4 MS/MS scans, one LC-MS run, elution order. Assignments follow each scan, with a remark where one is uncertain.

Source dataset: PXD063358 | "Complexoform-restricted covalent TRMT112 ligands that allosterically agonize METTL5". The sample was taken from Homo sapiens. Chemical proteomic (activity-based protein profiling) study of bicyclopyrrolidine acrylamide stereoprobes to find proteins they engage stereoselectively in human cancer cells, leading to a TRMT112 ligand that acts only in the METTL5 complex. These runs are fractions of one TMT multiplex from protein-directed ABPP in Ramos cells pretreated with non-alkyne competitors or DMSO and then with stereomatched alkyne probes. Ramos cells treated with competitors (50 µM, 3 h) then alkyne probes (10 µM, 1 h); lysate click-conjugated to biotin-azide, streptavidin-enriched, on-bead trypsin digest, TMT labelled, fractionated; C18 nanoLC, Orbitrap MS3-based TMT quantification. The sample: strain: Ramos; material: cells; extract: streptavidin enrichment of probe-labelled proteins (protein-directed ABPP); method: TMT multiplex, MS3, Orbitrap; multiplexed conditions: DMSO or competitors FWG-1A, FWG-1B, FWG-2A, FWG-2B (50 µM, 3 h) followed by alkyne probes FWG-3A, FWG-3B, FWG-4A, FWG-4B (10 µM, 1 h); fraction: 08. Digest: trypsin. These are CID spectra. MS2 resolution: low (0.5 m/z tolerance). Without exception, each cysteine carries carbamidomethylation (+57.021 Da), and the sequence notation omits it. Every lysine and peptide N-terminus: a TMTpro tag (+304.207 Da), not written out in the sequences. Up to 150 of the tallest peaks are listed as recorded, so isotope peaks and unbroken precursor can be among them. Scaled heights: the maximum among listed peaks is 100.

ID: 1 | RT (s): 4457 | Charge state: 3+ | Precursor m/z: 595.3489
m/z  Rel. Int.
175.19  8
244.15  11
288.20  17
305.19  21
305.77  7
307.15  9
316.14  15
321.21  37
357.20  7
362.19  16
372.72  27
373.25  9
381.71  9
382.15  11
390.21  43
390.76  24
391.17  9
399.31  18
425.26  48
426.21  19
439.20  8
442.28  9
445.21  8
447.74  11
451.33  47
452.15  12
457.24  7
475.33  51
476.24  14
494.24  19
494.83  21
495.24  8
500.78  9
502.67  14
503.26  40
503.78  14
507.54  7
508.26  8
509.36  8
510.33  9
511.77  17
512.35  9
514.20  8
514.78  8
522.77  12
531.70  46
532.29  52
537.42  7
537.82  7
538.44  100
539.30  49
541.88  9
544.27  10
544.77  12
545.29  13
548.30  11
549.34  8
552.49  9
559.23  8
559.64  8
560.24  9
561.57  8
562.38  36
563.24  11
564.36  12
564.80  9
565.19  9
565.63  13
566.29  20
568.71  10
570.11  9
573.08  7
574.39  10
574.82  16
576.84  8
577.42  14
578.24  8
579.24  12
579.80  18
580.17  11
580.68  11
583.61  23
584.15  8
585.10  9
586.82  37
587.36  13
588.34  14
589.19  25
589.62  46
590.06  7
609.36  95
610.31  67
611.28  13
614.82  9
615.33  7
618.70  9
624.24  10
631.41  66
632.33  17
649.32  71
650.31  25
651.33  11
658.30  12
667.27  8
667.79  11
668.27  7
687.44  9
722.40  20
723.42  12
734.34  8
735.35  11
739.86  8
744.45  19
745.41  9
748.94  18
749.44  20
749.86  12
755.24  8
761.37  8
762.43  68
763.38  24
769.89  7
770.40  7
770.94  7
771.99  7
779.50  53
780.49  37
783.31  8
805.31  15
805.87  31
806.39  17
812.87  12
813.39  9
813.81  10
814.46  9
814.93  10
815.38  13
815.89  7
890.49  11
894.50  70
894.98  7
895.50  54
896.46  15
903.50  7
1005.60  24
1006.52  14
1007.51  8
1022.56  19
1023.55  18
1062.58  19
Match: GISSLQDGLALHIR
Reliability: 99%
Mods: only the fixed ones; Calculated mass: 1783.0277 Da; Precursor mass error: -1.6 ppm; Measured neutral mass: 1783.025 Da; Order taken from the database: none
Fragment assignments: y1 = 175.19 | y2 = 288.20 | b1 = 362.19 | y7++ = 390.21 | y3 = 425.26 | y3 M+1 = 426.21 | y8++ = 447.74 | b2-H2O = 457.24 | b2 = 475.33 | b2 M+1 = 476.24 | b7++ = 503.26 | y9++ = 511.77 | b8++ = 532.29 | y4 = 538.44 | b3 = 562.38 | b3 M+1 = 563.24 | b9++ = 588.34 | precursor-H2O+++ = 589.62 | y5 = 609.36 | b4-H2O = 631.41 | b4-H2O M+1 = 632.33 | b4 = 649.32 | b4 M+1 = 650.31 | y6 = 722.40 | y6 M+1 = 723.42 | b5-H2O = 744.45 | b5-H2O M+1 = 745.41 | b12++ = 748.94 | b5 = 762.43 | b5 M+1 = 763.38 | y7 = 779.50 | b13++ = 805.87 | b6 = 890.49 | y8 = 894.50 | b7 = 1005.60 | b7 M+1 = 1006.52 | y9 = 1022.56 | b8 = 1062.58

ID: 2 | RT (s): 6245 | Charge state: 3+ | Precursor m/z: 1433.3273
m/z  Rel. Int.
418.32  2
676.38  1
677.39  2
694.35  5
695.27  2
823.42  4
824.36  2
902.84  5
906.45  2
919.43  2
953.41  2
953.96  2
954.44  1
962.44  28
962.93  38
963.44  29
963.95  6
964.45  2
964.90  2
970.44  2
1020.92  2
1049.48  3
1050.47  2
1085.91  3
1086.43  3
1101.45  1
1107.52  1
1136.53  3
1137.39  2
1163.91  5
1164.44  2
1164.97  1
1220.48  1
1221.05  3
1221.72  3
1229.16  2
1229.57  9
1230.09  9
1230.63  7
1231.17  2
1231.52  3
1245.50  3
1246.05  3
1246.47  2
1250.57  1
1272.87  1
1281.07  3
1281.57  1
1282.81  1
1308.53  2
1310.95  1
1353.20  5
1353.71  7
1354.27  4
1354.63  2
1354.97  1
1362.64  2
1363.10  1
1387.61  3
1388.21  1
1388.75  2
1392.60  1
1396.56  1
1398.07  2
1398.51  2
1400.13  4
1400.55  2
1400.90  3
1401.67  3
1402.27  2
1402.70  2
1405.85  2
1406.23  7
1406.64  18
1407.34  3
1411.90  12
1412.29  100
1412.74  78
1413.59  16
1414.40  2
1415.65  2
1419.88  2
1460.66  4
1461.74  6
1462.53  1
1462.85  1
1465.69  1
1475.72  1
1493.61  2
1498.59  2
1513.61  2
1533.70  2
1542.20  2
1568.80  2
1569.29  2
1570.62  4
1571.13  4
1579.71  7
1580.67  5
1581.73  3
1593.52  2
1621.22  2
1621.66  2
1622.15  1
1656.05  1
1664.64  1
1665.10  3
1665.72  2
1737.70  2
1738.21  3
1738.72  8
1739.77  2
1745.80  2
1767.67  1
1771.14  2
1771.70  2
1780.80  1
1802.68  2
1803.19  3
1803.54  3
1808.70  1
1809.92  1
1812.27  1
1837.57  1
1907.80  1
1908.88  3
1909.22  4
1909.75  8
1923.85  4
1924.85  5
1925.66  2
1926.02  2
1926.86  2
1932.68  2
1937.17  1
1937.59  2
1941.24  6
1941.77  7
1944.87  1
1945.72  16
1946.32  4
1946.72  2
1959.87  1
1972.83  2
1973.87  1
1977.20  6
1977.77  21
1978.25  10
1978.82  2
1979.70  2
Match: LSGNM(ox)FSTGSGNTYAYGVMDSGYRPN(deam)LSPEEAYDLGR
Reliability: 65%
Other possibilities: LSGNM(ox)FSTGSGN(deam)TYAYGVMDSGYRPNLSPEEAYDLGR, 20%; anything else, 15%
Measured neutral mass: 4296.960 Da
Fragment assignments (first sequence): b1 = 418.32 | y6 = 694.35 | y6 M+1 = 695.27 | y16++ = 919.43 | b6-NH3 = 953.41 | y17++ = 962.93 | y9 = 1049.48 | y9 M+1 = 1050.47 | y19++ = 1085.91 | y10 = 1136.53 | y10 M+1 = 1137.39 | y22++ = 1245.50 | y23++ = 1281.07 | y25++ = 1412.74 | y13 = 1461.74 | y29++ = 1570.62 | y30++ = 1621.22 | b14 = 1737.70 | b34++ = 1977.77

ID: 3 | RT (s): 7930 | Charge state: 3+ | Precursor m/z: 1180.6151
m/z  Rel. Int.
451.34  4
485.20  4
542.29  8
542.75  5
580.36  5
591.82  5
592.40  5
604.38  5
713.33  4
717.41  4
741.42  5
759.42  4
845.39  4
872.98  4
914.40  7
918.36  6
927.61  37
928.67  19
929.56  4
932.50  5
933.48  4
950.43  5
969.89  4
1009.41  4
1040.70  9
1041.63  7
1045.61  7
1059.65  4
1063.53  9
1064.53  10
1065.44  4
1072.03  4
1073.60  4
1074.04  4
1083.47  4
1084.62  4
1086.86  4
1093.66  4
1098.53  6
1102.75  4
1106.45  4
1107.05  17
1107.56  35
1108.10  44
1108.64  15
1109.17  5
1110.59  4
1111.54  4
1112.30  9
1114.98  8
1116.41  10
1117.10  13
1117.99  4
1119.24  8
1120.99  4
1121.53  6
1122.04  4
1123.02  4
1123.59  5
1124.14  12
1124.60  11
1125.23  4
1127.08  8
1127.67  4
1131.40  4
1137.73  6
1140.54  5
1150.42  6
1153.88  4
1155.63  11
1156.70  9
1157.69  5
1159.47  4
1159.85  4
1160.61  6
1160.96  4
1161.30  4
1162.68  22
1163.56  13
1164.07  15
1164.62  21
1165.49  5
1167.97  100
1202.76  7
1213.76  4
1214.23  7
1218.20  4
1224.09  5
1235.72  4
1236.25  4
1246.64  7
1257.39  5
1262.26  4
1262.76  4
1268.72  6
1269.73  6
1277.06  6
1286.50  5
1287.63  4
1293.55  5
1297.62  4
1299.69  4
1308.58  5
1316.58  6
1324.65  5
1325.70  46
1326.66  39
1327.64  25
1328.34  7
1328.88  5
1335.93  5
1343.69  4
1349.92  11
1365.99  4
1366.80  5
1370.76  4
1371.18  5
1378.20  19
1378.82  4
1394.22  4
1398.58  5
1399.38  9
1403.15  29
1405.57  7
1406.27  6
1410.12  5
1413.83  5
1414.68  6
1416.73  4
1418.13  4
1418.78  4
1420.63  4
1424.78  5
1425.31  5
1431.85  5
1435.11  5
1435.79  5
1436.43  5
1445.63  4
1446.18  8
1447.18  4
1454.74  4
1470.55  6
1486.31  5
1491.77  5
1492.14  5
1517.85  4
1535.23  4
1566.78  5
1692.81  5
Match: VGNCTNIVYPPCDVQTFLDIPLHEK at M+2
Reliability: 90%
Mods: only the fixed ones; Calculated mass: 3536.8293 Da; Measured neutral mass: 3538.823 Da (M+2 peak); Order taken from the database: V1-N6, P10-F17, P21-H23
Fragment assignments: y1 = 451.34 | y2 = 580.36 | y5 = 927.61 | y5 M+1 = 928.67 | b6-H2O = 932.50 | b6 = 950.43 | y6 = 1040.70 | y6 M+1 = 1041.63 | b7 = 1063.53 | y16++ = 1107.56 | y7-H2O = 1137.73 | y7 = 1155.63 | y7 M+1 = 1156.70 | b8 = 1162.68 | b8 M+1 = 1163.56 | y8 = 1268.72 | b9 = 1325.70 | b9 M+1 = 1326.66

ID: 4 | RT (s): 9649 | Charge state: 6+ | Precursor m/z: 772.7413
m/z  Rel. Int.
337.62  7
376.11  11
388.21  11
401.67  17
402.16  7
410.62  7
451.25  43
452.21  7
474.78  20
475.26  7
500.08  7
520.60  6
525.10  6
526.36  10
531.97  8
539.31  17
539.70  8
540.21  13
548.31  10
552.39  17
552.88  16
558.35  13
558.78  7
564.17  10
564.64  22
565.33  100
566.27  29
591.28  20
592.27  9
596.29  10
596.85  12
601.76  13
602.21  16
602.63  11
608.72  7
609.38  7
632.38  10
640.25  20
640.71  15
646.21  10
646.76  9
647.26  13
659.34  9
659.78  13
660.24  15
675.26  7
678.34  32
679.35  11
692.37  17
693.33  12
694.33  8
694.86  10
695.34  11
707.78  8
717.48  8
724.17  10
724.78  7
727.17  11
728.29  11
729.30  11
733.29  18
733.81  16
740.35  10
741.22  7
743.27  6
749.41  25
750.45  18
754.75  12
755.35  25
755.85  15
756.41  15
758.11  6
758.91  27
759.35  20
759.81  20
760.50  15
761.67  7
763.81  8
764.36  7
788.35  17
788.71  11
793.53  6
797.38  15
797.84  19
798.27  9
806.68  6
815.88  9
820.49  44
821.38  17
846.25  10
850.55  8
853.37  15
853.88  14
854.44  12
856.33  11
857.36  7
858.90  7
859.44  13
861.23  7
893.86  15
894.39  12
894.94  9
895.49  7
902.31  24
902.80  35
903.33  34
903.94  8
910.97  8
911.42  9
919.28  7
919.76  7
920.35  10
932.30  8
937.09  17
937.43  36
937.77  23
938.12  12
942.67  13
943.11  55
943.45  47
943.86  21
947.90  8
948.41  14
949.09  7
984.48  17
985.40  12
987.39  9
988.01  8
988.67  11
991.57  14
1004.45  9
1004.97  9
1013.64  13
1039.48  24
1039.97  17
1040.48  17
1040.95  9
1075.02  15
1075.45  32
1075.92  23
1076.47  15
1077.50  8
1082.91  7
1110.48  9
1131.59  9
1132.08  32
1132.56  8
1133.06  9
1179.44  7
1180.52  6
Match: ASQTQQEDSGEQPLPPTSNQDLGEASLQATLLGLAALNK at M+2
Reliability: 85%
Other possibilities: anything else, 15%
Mods: only the fixed ones; Calculated mass: 4628.4067 Da; Measured neutral mass: 4630.404 Da (M+2 peak); Order taken from the database: S2-Q3, E7-L34
Fragment assignments: b1 = 376.11 | y1 = 451.25 | y1 M+1 = 452.21 | y2-NH3 = 548.31 | y2 = 565.33 | y2 M+1 = 566.27 | b3 = 591.28 | b3 M+1 = 592.27 | y3 = 678.34 | y3 M+1 = 679.35 | b4 = 692.37 | y4 = 749.41 | y5 = 820.49 | y5 M+1 = 821.38 | b6 = 948.41